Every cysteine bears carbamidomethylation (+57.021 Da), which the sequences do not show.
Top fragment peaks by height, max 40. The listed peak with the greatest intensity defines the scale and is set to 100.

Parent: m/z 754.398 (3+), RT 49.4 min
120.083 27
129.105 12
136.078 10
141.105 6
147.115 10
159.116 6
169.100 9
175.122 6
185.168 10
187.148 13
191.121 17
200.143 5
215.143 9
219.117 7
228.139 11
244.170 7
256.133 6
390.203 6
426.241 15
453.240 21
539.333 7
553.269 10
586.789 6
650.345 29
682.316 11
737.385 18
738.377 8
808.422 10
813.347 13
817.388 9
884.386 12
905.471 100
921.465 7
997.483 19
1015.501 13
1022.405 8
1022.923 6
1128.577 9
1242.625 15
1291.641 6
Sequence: [+42.0106]-KSVLCSTPTINIPASPFMQK (toss-up)
Observed mass: 2260.172 Da
Fragment assignments: 147.115 [y1 +K] | 650.345 [y5] | 905.471 [y8 +PAS] | 453.240 [y8++] | 120.083 [imm(F)]

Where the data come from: The sample material stems from Homo sapiens. Digestion enzyme: trypsin. The method of fragmentation was HCD.